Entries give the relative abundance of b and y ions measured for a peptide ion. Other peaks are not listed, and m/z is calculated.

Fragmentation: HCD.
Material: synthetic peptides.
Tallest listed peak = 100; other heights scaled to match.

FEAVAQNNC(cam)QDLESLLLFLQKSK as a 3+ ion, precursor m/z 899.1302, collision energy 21
mz:277.118 ab:30 <b2>
mz:348.155 ab:58 <b3>
mz:447.224 ab:30 <b4>
mz:518.261 ab:22 <b5>
mz:646.320 ab:11 <b6>
mz:911.493 ab:13 <y15^2>
mz:968.514 ab:22 <y16^2>
mz:1025.536 ab:50 <y17^2>
mz:1089.565 ab:49 <y18^2>
mz:1125.083 ab:100 <y19^2>
mz:1174.618 ab:19 <y20^2>
mz:1210.136 ab:16 <y21^2>

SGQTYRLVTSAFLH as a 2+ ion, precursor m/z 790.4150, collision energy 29
mz:145.061 ab:1 <b2>
mz:156.077 ab:100 <y1>
mz:269.161 ab:24 <y2>
mz:273.119 ab:1 <b3>
mz:374.167 ab:1 <b4>
mz:403.711 ab:1 <b7^2>
mz:416.229 ab:6 <y3>
mz:453.246 ab:2 <b8^2>
mz:487.266 ab:2 <y4>
mz:503.769 ab:1 <b9^2>
mz:537.230 ab:1 <b5>
mz:547.285 ab:1 <b10^2>
mz:574.298 ab:5 <y5>
mz:582.804 ab:3 <b11^2>
mz:603.835 ab:1 <y10^2>
mz:654.359 ab:1 <y11^2>
mz:656.338 ab:2 <b12^2>
mz:675.346 ab:4 <y6>
mz:693.331 ab:1 <b6>
mz:712.880 ab:1 <b13^2>
mz:718.388 ab:1 <y12^2>
mz:746.899 ab:1 <y13^2>
mz:774.414 ab:1 <y7>
mz:806.416 ab:2 <b7>
mz:887.499 ab:1 <y8>
mz:905.484 ab:5 <b8>
mz:1006.532 ab:2 <b9>
mz:1043.600 ab:1 <y9>
mz:1093.564 ab:3 <b10>
mz:1164.601 ab:14 <b11>
mz:1206.663 ab:1 <y10>
mz:1307.711 ab:1 <y11>
mz:1311.669 ab:23 <b12>
mz:1424.753 ab:40 <b13>

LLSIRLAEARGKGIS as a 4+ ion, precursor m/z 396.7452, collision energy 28
mz:106.050 ab:9 <y1>
mz:219.134 ab:2 <y2>
mz:227.175 ab:5 <b2>
mz:344.709 ab:30 <y7^2>
mz:386.563 ab:1 <y11^3>
mz:424.258 ab:4 <y12^3>
mz:436.942 ab:1 <b12^3>
mz:444.749 ab:1 <y9^2>
mz:453.269 ab:100 <y13^3>
mz:455.949 ab:5 <b13^3>
mz:461.272 ab:1 <y5>
mz:484.300 ab:2 <b9^2>
mz:490.963 ab:98 <y14^3>
mz:501.291 ab:1 <y10^2>
mz:579.341 ab:1 <y11^2>
mz:617.373 ab:1 <y6>
mz:635.883 ab:3 <y12^2>
mz:683.420 ab:6 <b13^2>
mz:688.410 ab:1 <y7>
mz:817.453 ab:1 <y8>

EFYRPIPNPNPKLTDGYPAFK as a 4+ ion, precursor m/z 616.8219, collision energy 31
mz:147.113 ab:24 <y1>
mz:183.113 ab:3 <y3^2>
mz:231.639 ab:19 <y4^2>
mz:277.118 ab:6 <b2>
mz:294.181 ab:19 <y2>
mz:347.171 ab:3 <b5^2>
mz:365.218 ab:5 <y3>
mz:403.713 ab:4 <b6^2>
mz:462.271 ab:81 <y4>
mz:483.258 ab:37 <y13^3>
mz:506.261 ab:4 <y9^2>
mz:509.261 ab:3 <b8^2>
mz:553.623 ab:18 <y15^3>
mz:556.635 ab:23 <b14^3>
mz:570.308 ab:6 <y10^2>
mz:596.283 ab:9 <b4>
mz:618.835 ab:77 <y11^2>
mz:625.334 ab:8 <y5>
mz:675.702 ab:5 <y18^3>
mz:675.856 ab:11 <y12^2>
mz:682.356 ab:24 <y6>
mz:724.369 ab:100 <b19^3>
mz:724.383 ab:100 <y13^2>
mz:727.383 ab:7 <b12^2>
mz:730.057 ab:18 <y19^3>
mz:773.392 ab:8 <b20^3>
mz:781.404 ab:20 <y14^2>
mz:797.383 ab:16 <y7>
mz:806.420 ab:39 <b6>
mz:829.930 ab:41 <y15^2>
mz:834.449 ab:7 <b14^2>
mz:898.430 ab:18 <y8>
mz:903.472 ab:5 <b7>
mz:920.473 ab:5 <b16^2>
mz:1011.515 ab:22 <y9>
mz:1017.515 ab:16 <b8>
mz:1236.662 ab:14 <y11>
mz:1447.758 ab:3 <y13>

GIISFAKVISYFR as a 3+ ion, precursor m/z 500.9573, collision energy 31
mz:171.113 ab:29 <b2>
mz:175.119 ab:18 <y1>
mz:284.197 ab:7 <b3>
mz:456.769 ab:18 <y7^2>
mz:485.251 ab:8 <y3>
mz:492.287 ab:19 <y8^2>
mz:565.821 ab:26 <y9^2>
mz:572.283 ab:55 <y4>
mz:609.338 ab:100 <y10^2>
mz:665.880 ab:65 <y11^2>
mz:685.367 ab:62 <y5>
mz:784.435 ab:65 <y6>
mz:816.498 ab:11 <b8>
mz:912.530 ab:30 <y7>
mz:983.567 ab:11 <y8>
mz:1130.636 ab:6 <y9>

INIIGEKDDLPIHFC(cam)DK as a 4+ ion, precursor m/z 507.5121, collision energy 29
mz:147.113 ab:11 <y1>
mz:228.134 ab:93 <b2>
mz:262.140 ab:4 <y2>
mz:341.218 ab:17 <b3>
mz:353.652 ab:28 <y5^2>
mz:410.195 ab:2 <y6^2>
mz:422.170 ab:10 <y3>
mz:458.721 ab:42 <y7^2>
mz:463.227 ab:6 <y11^3>
mz:486.937 ab:1 <b13^3>
mz:499.761 ab:3 <b9^2>
mz:506.242 ab:3 <y12^3>
mz:515.263 ab:56 <y8^2>
mz:525.249 ab:66 <y13^3>
mz:562.943 ab:84 <y14^3>
mz:569.239 ab:35 <y4>
mz:572.776 ab:7 <y9^2>
mz:600.638 ab:71 <y15^3>
mz:627.645 ab:3 <b16^3>
mz:630.290 ab:17 <y10^2>
mz:638.652 ab:100 <y16^3>
mz:661.372 ab:1 <b12^2>
mz:694.337 ab:16 <y11^2>
mz:706.298 ab:43 <y5>
mz:758.859 ab:5 <y12^2>
mz:787.369 ab:73 <y13^2>
mz:819.382 ab:10 <y6>
mz:843.911 ab:63 <y14^2>
mz:900.453 ab:1 <y15^2>
mz:916.435 ab:27 <y7>
mz:998.515 ab:8 <b9>
mz:1029.519 ab:3 <y8>
mz:1111.599 ab:1 <b10>
mz:1144.546 ab:2 <y9>
mz:1208.652 ab:2 <b11>
mz:1259.573 ab:4 <y10>

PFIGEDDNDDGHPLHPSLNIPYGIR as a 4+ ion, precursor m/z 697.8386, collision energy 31
mz:175.119 ab:10 <y1>
mz:245.128 ab:71 <b2>
mz:303.174 ab:19 <y5^2>
mz:345.224 ab:3 <y3>
mz:358.213 ab:14 <b3>
mz:359.716 ab:2 <y6^2>
mz:415.234 ab:4 <b4>
mz:508.288 ab:9 <y4>
mz:544.277 ab:4 <b5>
mz:565.322 ab:23 <y10^2>
mz:605.341 ab:100 <y5>
mz:615.268 ab:5 <b17^3>
mz:633.851 ab:6 <y11^2>
mz:652.962 ab:2 <b18^3>
mz:656.757 ab:7 <b12^2>
mz:659.304 ab:2 <b6>
mz:672.341 ab:3 <y18^3>
mz:690.977 ab:19 <b19^3>
mz:718.425 ab:10 <y6>
mz:728.671 ab:5 <b20^3>
mz:738.920 ab:28 <y13^2>
mz:749.026 ab:4 <y20^3>
mz:761.826 ab:4 <b14^2>
mz:792.040 ab:4 <y21^3>
mz:811.047 ab:24 <y22^3>
mz:830.355 ab:13 <b15^2>
mz:832.468 ab:18 <y7>
mz:835.960 ab:6 <y15^2>
mz:848.742 ab:22 <y23^3>
mz:893.473 ab:6 <y16^2>
mz:897.765 ab:3 <y24^3>
mz:945.552 ab:11 <y8>
mz:950.987 ab:5 <y17^2>
mz:1008.008 ab:5 <y18^2>
mz:1032.584 ab:6 <y9>
mz:1035.961 ab:10 <b19^2>
mz:1065.522 ab:4 <y19^2>
mz:1123.035 ab:4 <y20^2>
mz:1129.636 ab:17 <y10>
mz:1216.067 ab:9 <y22^2>
mz:1312.508 ab:2 <b12>

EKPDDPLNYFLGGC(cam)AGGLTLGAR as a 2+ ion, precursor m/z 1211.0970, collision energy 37
mz:175.119 ab:24 <y1>
mz:246.156 ab:4 <y2>
mz:258.145 ab:8 <b2>
mz:303.178 ab:16 <y3>
mz:416.262 ab:10 <y4>
mz:470.225 ab:10 <b4>
mz:517.309 ab:15 <y5>
mz:585.251 ab:16 <b5>
mz:687.415 ab:5 <y7>
mz:744.436 ab:16 <y8>
mz:815.473 ab:11 <y9>
mz:975.504 ab:10 <y10>
mz:1032.526 ab:26 <y11>
mz:1089.547 ab:100 <y12>
mz:1202.631 ab:70 <y13>
mz:1349.699 ab:67 <y14>
mz:1512.763 ab:33 <y15>
mz:1626.806 ab:27 <y16>
mz:1739.890 ab:7 <y17>
mz:1836.943 ab:21 <y18>

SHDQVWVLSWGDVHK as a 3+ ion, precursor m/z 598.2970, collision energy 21
mz:147.113 ab:56 <y1>
mz:371.188 ab:28 <y6^2>
mz:377.169 ab:50 <b6^2>
mz:414.704 ab:48 <y7^2>
mz:426.704 ab:23 <b7^2>
mz:471.246 ab:44 <y8^2>
mz:483.246 ab:54 <b8^2>
mz:555.289 ab:77 <y5>
mz:567.252 ab:39 <b5>
mz:741.368 ab:67 <y6>
mz:753.331 ab:46 <b6>
mz:784.896 ab:59 <y13^2>
mz:823.889 ab:36 <b14^2>
mz:828.400 ab:86 <y7>
mz:852.400 ab:100 <b7>
mz:941.484 ab:60 <y8>
mz:965.484 ab:28 <b8>

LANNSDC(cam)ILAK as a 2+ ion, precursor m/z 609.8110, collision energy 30
mz:147.113 ab:65 <y1>
mz:185.128 ab:69 <b2>
mz:218.150 ab:56 <y2>
mz:299.171 ab:26 <b3>
mz:331.234 ab:41 <y3>
mz:444.318 ab:11 <y4>
mz:460.729 ab:4 <y8^2>
mz:604.349 ab:29 <y5>
mz:719.376 ab:50 <y6>
mz:806.408 ab:85 <y7>
mz:920.451 ab:73 <y8>
mz:1034.494 ab:100 <y9>
mz:1105.531 ab:43 <y10>

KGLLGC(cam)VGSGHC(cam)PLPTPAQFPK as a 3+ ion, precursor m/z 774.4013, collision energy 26
mz:147.113 ab:2 <y1>
mz:186.124 ab:2 <b2>
mz:244.166 ab:20 <y2>
mz:299.208 ab:2 <b3>
mz:391.234 ab:7 <y3>
mz:412.292 ab:5 <b4>
mz:443.245 ab:10 <y8^2>
mz:469.313 ab:2 <b5>
mz:499.787 ab:2 <y9^2>
mz:519.293 ab:1 <y4>
mz:533.777 ab:23 <b11^2>
mz:548.313 ab:7 <y10^2>
mz:590.330 ab:1 <y5>
mz:613.792 ab:100 <b12^2>
mz:628.329 ab:15 <y11^2>
mz:629.344 ab:3 <b6>
mz:662.318 ab:8 <b13^2>
mz:687.382 ab:15 <y6>
mz:696.858 ab:3 <y12^2>
mz:718.860 ab:66 <b14^2>
mz:725.369 ab:1 <y13^2>
mz:728.412 ab:2 <b7>
mz:767.387 ab:1 <b15^2>
mz:768.885 ab:1 <y14^2>
mz:785.434 ab:1 <b8>
mz:788.430 ab:2 <y7>
mz:797.396 ab:3 <y15^2>
mz:817.911 ab:10 <b16^2>
mz:846.930 ab:2 <y16^2>
mz:872.466 ab:2 <b9>
mz:885.483 ab:74 <y8>
mz:901.956 ab:3 <b18^2>
mz:926.945 ab:3 <y17^2>
mz:929.487 ab:8 <b10>
mz:955.456 ab:12 <y18^2>
mz:965.985 ab:12 <b19^2>
mz:998.567 ab:4 <y9>
mz:1011.998 ab:6 <y19^2>
mz:1039.519 ab:18 <b20^2>
mz:1066.546 ab:16 <b11>
mz:1068.540 ab:5 <y20^2>
mz:1095.620 ab:75 <y10>
mz:1097.051 ab:11 <y21^2>
mz:1226.577 ab:13 <b12>
mz:1255.650 ab:7 <y11>
mz:1436.714 ab:2 <b14>

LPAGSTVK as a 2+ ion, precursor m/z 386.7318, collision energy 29
mz:147.113 ab:13 <y1>
mz:211.144 ab:5 <b2>
mz:246.181 ab:4 <y2>
mz:282.181 ab:1 <b3>
mz:330.190 ab:100 <y7^2>
mz:347.229 ab:3 <y3>
mz:426.235 ab:1 <b5>
mz:434.261 ab:2 <y4>
mz:491.282 ab:22 <y5>
mz:562.320 ab:43 <y6>
mz:659.372 ab:23 <y7>

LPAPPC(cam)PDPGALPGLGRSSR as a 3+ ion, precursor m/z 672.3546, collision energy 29
mz:175.119 ab:3 <y1>
mz:211.144 ab:25 <b2>
mz:282.181 ab:18 <b3>
mz:379.234 ab:7 <b4>
mz:415.236 ab:4 <y8^2>
mz:471.778 ab:2 <y9^2>
mz:584.333 ab:100 <y12^2>
mz:636.317 ab:4 <b6>
mz:690.373 ab:17 <y14^2>
mz:732.411 ab:1 <y7>
mz:770.388 ab:5 <y15^2>
mz:818.915 ab:43 <y16^2>
mz:829.464 ab:3 <y8>
mz:848.397 ab:11 <b8>
mz:867.441 ab:42 <y17^2>
mz:902.960 ab:30 <y18^2>
mz:951.486 ab:6 <y19^2>
mz:1073.508 ab:2 <b11>
mz:1167.659 ab:12 <y12>